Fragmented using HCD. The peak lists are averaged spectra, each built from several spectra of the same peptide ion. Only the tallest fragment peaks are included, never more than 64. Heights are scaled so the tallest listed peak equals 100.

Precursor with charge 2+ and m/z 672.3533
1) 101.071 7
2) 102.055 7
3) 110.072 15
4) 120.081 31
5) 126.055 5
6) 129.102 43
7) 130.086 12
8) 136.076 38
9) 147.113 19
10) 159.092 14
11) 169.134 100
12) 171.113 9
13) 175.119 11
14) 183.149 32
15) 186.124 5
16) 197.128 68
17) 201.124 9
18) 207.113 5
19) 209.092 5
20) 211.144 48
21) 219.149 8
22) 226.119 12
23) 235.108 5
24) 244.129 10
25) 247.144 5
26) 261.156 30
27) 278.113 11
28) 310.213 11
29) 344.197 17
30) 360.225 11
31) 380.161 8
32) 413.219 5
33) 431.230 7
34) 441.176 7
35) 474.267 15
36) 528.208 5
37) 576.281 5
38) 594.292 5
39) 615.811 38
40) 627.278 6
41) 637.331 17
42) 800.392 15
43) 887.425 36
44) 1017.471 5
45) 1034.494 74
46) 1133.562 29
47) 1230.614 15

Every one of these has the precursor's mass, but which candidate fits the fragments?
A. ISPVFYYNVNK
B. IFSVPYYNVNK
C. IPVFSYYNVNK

Result: C, IPVFSYYNVNK.

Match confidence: firm, 99%
Peaks accounted for: y1+ = 147.11 | y2+ = 261.16 | y3+ = 360.23 | y4+ = 474.27 | y5+ = 637.33 | y6+ = 800.39 | y7+ = 887.43 | y8+ = 1034.49 | y9+ = 1133.56 | y10+ = 1230.61 | y10++ = 615.81 | b2+ = 211.14 | b3+ = 310.21 | y1-H2O+ = 129.10 | y1-NH3+ = 130.09 | y2-NH3+ = 244.13 | y8-NH3+ = 1017.47 | a2+ = 183.15 | internal PV-CO = 169.13 | internal PV = 197.13 | internal FS-CO = 207.11 | internal VF-CO = 219.15 | internal FS = 235.11 | internal VF = 247.14 | internal YN = 278.11 | internal PVF = 344.20 | internal PVFS = 431.23 | internal YYN = 441.18 | internal SYYN = 528.21 | internal PVFSY = 594.29 | immonium F = 120.08 | immonium Y = 136.08